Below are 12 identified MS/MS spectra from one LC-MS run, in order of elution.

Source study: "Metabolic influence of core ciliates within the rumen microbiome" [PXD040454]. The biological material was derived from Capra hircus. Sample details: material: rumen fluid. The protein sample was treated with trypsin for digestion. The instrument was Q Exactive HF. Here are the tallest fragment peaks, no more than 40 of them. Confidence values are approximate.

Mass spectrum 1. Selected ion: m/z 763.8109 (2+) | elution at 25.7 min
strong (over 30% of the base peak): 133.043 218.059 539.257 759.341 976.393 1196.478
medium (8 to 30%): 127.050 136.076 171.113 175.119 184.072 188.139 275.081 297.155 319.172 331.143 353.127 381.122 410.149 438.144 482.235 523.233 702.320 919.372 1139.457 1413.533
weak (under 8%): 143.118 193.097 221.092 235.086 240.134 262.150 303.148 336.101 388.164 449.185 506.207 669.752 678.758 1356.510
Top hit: LGC(cam)GYGC(cam)GYGYGSR
Confidence: confident, 99%
Modified residues: carbamidomethylation on C3 and carbamidomethylation on C7
Elemental formula: C64H91N19O21S2
Backbone bonds with an ion: 13 of 13
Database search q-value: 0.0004
Matched peaks:
mz,ion
175.12,y1
262.15,y2
319.17,y3
482.24,y4
539.26,y5
702.32,y6
759.34,y7
919.37,y8
976.39,y9
1139.46,y10
1196.48,y11
1356.51,y12
678.76,y12^2
1413.53,y13
171.11,b2
331.14,b3
388.16,b4
669.75,y12-H2O^2
143.12,a2
303.15,a3
193.10,internal GY-CO
218.06,internal GC(cam)
221.09,internal GY
275.08,internal GC(cam)G
381.12,internal C(cam)GY
438.14,internal GC(cam)GY
133.04,immonium C(cam)
136.08,immonium Y

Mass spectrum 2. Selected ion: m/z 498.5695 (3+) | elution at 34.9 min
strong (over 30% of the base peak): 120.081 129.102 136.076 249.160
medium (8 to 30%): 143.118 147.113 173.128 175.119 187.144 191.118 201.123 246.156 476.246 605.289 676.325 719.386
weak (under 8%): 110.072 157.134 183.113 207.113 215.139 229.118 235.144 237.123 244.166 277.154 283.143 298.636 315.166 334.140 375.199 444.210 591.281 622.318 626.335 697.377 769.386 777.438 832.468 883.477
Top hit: NSLEC(cam)TLAETEAR
Confidence: confident, 99%
Modified residues: carbamidomethylation on C5
Elemental formula: C59H100N18O25S
Backbone bonds with an ion: 8 of 12
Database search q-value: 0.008
Matched peaks:
mz,ion
175.12,y1
246.16,y2
375.20,y3
476.25,y4
605.29,y5
676.33,y6
315.17,b3
444.21,b4

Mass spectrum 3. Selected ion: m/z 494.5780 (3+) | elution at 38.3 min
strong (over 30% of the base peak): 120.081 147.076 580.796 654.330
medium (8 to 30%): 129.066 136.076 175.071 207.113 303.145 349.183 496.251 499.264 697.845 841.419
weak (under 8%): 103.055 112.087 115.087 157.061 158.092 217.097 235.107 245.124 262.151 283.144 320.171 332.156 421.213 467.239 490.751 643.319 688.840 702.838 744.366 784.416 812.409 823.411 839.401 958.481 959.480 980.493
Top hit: SSFYRPTFFSSR
Confidence: confident, 99%
Modified residues: none
Elemental formula: C69H96N18O19
Backbone bonds with an ion: 10 of 11
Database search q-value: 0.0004
Matched peaks:
mz,ion
262.15,y2
349.18,y3
496.25,y4
643.32,y5
744.37,y6
841.42,y7
421.21,y7^2
499.26,y8^2
580.80,y9^2
654.33,y10^2
697.85,y11^2
175.07,b2
839.40,b7
158.09,y1-NH3
245.12,y2-NH3
332.16,y3-NH3
823.41,y7-H2O
980.49,y8-NH3
490.75,y8-NH3^2
688.84,y11-H2O^2
157.06,b2-H2O
147.08,a2
207.11,internal SF-CO
217.10,internal SF-H2O
235.11,internal SF
320.17,internal YR
467.24,internal FYR
112.09,immonium R-NH3
120.08,immonium F
136.08,immonium Y

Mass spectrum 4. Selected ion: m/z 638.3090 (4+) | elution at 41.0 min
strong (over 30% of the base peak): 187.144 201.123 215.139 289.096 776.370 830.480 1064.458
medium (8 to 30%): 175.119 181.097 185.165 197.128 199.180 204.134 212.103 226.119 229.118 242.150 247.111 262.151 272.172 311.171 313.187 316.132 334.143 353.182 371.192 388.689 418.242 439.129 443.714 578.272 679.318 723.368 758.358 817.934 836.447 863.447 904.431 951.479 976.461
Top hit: SISTVC(cam)QPVGGVSTIC(cam)QPTC(cam)GVSR
Confidence: probable, 90%
Modified residues: carbamidomethylation on C6, carbamidomethylation on C16 and carbamidomethylation on C20
Elemental formula: C103H176N32O37S3
Backbone bonds with an ion: 9 of 23
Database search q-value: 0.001
Matched peaks:
mz,ion
175.12,y1
262.15,y2
418.24,y4
578.27,y5
679.32,y6
388.69,y7^2
904.43,y8
1064.46,y9
201.12,b2
443.71,y8-H2O^2
371.19,b4-H2O
758.36,b7-H2O
187.14,internal TI-CO
197.13,internal PV
215.14,internal TI
226.12,internal QP
289.10,internal C(cam)Q
311.17,internal PVGG
313.19,internal VGGV
Likely interfering peptide: YC(cam)DLSGVDAFK (2+, m/z 637.79): b3 439.13, y7 723.37, y8 836.45, y9 951.48

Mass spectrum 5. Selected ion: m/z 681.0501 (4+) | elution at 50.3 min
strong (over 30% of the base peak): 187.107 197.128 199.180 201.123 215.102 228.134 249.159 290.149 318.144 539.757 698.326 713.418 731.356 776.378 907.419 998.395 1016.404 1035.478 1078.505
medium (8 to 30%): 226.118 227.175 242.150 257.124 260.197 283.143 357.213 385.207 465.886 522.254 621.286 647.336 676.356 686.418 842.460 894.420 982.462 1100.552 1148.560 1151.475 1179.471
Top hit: TRFFC(cam)C(cam)GSYFPGYPSYGTNFHR
Confidence: probable, 90%
Modified residues: carbamidomethylation on C5 and carbamidomethylation on C6
Elemental formula: C125H165N33O33S2
Backbone bonds with an ion: 7 of 21
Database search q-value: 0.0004
Matched peaks:
mz,ion
731.36,y6
894.42,y7
1078.51,y9
539.76,y9^2
621.29,y10^2
698.33,y12^2
465.89,y12^3
1016.40,b8
1179.47,b9
998.40,b8-H2O
1151.48,a9
318.14,internal PGY

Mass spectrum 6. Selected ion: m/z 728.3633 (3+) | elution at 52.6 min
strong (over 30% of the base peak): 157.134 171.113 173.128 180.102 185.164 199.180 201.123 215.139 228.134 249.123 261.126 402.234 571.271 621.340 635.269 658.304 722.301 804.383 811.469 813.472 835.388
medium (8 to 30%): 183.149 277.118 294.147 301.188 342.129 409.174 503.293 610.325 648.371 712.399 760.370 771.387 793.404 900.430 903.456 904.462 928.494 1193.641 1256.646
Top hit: VKENIQVFNFELSPEDM(ox)K
Confidence: probable, 90%
Modified residues: oxidation on M17
Elemental formula: C97H151N23O32S
Backbone bonds with an ion: 8 of 17
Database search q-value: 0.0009
Matched peaks:
mz,ion
294.15,y2
409.17,y3
635.27,y5
722.30,y6
835.39,y7
712.40,b6
811.47,b7
610.33,b10^2
277.12,y2-NH3
571.27,y5-CH4SO
658.30,y6-CH4SO
771.39,y7-CH4SO
900.43,y8-CH4SO
342.13,internal PED

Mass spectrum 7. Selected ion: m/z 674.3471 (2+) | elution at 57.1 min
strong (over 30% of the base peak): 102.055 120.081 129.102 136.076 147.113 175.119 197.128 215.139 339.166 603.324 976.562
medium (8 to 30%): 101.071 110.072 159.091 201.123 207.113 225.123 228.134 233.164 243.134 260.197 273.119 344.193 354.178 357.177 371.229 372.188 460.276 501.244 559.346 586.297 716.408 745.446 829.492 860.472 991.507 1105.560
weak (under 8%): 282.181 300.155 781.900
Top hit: ELNMDSVVAEIK
Confidence: confident, 99%
Modified residues: none
Elemental formula: C57H98N14O21S
Backbone bonds with an ion: 8 of 11
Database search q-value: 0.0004
Matched peaks:
mz,ion
147.11,y1
260.20,y2
460.28,y4
559.35,y5
745.45,y7
860.47,y8
991.51,y9
1105.56,y10
243.13,b2
357.18,b3
129.10,y1-H2O
371.23,y3-H2O
225.12,b2-H2O
339.17,b3-H2O
102.06,a1
215.14,a2
300.16,internal VAE

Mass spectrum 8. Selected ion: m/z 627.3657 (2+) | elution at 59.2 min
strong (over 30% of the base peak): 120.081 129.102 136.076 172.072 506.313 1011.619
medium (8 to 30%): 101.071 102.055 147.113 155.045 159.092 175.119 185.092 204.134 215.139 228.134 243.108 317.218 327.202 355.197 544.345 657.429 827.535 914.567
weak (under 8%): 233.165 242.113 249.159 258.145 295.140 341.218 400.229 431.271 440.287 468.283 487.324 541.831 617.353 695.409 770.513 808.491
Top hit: GNAPSGLLGGLLGK
Confidence: confident, 99%
Modified residues: none
Elemental formula: C55H96N16O17
Backbone bonds with an ion: 11 of 13
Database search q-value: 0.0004
Matched peaks:
mz,ion
147.11,y1
204.13,y2
317.22,y3
487.32,y5
544.35,y6
657.43,y7
770.51,y8
827.54,y9
914.57,y10
1011.62,y11
506.31,y11^2
541.83,y12^2
172.07,b2
243.11,b3
129.10,y1-H2O
155.05,b2-NH3
185.09,internal PS
228.13,internal LGG
242.11,internal PSG
258.15,internal SGL
341.22,internal GLLG
355.20,internal PSGL
468.28,internal PSGLL

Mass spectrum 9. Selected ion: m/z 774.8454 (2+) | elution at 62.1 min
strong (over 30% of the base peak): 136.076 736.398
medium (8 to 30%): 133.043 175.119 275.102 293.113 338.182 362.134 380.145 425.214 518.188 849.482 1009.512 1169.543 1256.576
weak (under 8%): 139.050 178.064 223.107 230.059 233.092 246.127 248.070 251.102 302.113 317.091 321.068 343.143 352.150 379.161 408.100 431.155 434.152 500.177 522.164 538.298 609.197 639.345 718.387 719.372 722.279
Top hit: (ac)-SYSC(cam)C(cam)LPTLSYR
Confidence: confident, 99%
Modified residues: acetylation on the N-terminus, carbamidomethylation on C4 and carbamidomethylation on C5
Elemental formula: C66H101N17O22S2
Backbone bonds with an ion: 10 of 11
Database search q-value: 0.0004
Matched peaks:
mz,ion
175.12,y1
338.18,y2
425.21,y3
538.30,y4
639.35,y5
736.40,y6
849.48,y7
1009.51,y8
1169.54,y9
1256.58,y10
293.11,b2
380.15,b3
718.39,y6-H2O
719.37,y6-NH3
275.10,b2-H2O
362.13,b3-H2O
522.16,b4-H2O
352.15,a3
223.11,internal YS-CO
230.06,internal SC(cam)-H2O
233.09,internal YS-H2O
248.07,internal SC(cam)
251.10,internal YS
321.07,internal C(cam)C(cam)
408.10,internal SC(cam)C(cam)
434.15,internal C(cam)C(cam)L
133.04,immonium C(cam)
136.08,immonium Y

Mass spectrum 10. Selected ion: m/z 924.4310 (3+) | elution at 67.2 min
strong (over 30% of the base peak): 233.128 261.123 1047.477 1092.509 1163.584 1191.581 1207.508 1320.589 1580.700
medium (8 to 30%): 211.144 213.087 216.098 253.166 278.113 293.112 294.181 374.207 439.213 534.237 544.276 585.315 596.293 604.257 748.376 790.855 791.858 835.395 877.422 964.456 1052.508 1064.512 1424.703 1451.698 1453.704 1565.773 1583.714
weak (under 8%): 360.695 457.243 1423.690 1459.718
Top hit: IREWYESQVPYIC(cam)PDYQSYFK
Confidence: confident, 99%
Modified residues: carbamidomethylation on C13
Elemental formula: C130H179N29O37S
Backbone bonds with an ion: 13 of 20
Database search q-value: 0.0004
Matched peaks:
mz,ion
294.18,y2
457.24,y3
544.28,y4
835.40,y6
1047.48,y8
1207.51,y9
604.26,y9^2
1320.59,y10
1580.70,y12
790.86,y12^2
585.32,b4
748.38,b5
877.42,b6
439.21,b6^2
964.46,b7
1092.51,b8
1191.58,b9
596.29,b9^2
1451.70,b11
253.17,b2-NH3
1064.51,a8
1163.58,a9
1423.69,a11
213.09,internal PD
216.10,internal SQ
233.13,internal PY-CO
261.12,internal PY
293.11,internal YE
374.21,internal PYI
534.24,internal PYIC(cam)

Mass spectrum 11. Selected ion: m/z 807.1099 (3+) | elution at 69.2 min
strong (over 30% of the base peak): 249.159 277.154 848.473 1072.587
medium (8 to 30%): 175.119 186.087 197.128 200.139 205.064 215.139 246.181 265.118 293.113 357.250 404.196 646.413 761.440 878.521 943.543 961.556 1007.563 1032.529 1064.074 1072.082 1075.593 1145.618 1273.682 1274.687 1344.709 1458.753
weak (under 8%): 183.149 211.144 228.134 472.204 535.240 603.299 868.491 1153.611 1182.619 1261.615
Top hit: LYEEEIRVLQANISDTSVIVK
Confidence: confident, 99%
Modified residues: none
Elemental formula: C107H179N27O36
Backbone bonds with an ion: 14 of 20
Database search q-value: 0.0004
Matched peaks:
mz,ion
246.18,y2
646.41,y6
761.44,y7
848.47,y8
961.56,y9
1075.59,y10
1274.69,y12
878.52,y16^2
1007.56,y18^2
1072.08,y19^2
1153.61,y20^2
277.15,b2
535.24,b4
1032.53,b8
1145.62,b9
1273.68,b10
1344.71,b11
1458.75,b12
943.54,y9-H2O
249.16,a2
186.09,internal AN
200.14,internal NI-CO
228.13,internal NI
265.12,internal YE-CO
293.11,internal YE
1072.59,y19^2 13C

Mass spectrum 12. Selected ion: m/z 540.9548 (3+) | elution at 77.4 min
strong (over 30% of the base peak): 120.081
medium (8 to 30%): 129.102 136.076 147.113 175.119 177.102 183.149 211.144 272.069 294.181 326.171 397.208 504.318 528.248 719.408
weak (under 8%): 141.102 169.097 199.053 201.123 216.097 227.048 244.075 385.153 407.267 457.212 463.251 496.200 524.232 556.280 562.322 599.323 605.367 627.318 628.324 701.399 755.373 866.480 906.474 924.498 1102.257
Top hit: APLDMVAGFNTPLFK
Confidence: confident, 99%
Modified residues: none
Elemental formula: C76H117N17O20S
Backbone bonds with an ion: 11 of 14
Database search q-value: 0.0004
Matched peaks:
mz,ion
147.11,y1
294.18,y2
407.27,y3
504.32,y4
605.37,y5
719.41,y6
866.48,y7
169.10,b2
397.21,b4
528.25,b5
627.32,b6
755.37,b8
129.10,y1-H2O
701.40,y6-H2O
906.47,y8-NH3
141.10,a2
599.32,a6
183.15,internal PL-CO
211.14,internal PL
216.10,internal NT
326.17,internal PLD
457.21,internal PLDM
556.28,internal PLDMV
120.08,immonium F